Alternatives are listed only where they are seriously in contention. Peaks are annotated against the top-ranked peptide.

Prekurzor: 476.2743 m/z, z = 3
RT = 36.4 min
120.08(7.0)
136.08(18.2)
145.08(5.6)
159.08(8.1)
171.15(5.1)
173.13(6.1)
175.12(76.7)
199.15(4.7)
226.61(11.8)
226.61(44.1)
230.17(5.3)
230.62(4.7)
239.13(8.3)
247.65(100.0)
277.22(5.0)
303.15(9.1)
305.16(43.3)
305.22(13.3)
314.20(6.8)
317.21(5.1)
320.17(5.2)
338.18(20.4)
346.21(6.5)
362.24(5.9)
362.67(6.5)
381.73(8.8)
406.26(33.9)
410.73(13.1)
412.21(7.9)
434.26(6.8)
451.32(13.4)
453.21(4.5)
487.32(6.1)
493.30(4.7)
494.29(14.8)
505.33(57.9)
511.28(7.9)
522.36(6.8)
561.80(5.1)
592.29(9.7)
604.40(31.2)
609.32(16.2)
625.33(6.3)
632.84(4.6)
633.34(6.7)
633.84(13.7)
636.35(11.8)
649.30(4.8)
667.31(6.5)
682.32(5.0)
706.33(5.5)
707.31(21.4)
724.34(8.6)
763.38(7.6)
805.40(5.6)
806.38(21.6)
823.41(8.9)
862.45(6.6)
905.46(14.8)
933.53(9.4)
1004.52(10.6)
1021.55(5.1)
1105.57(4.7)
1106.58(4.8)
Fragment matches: y(1) = 175.12, y(3) = 494.29, y(3)^2 = 247.65, y(4) = 609.32, y(4)^2 = 305.16, y(5) = 724.34, y(5)^2 = 362.67, y(6) = 823.41, y(6)^2 = 412.21, y(8) = 1021.55, y(8)^2 = 511.28, b(1) = 406.26, b(2) = 505.33, b(3) = 604.40, b(6) = 933.53, y(2)-NH3 = 314.20, y(3)-NH3^2 = 239.13, y(4)-NH3 = 592.29, y(5)-H2O = 706.33, y(5)-NH3 = 707.31, y(6)-H2O = 805.40, y(6)-NH3 = 806.38, y(7)-NH3 = 905.46, y(8)-NH3 = 1004.52, b(2)-H2O = 487.32, internal-VV-CO = 171.15, internal-VV = 199.15, internal-YR = 320.17, imm(Y) = 136.08, whole tag = 305.22
ID: [TMTpro]-TVVVDDYRR (prob. 99%)
Modified residues: a TMTpro tag on the N-terminus
Molecular formula: C56[13C]7H104N16[15N]2O19
Calculated monoisotopic mass: 1425.7901 Da
Precursor error: +7.7 ppm
Observed mass: 1425.801 Da

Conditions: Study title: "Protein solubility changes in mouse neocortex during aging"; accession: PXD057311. The sample comes from Mus musculus. Recorded for this sample: run type: fraction series; material: neocortex; fraction: basic pH fraction 54. Digestion enzyme: trypsin. Instrument: Orbitrap Exploris 480 (fragmentation by HCD).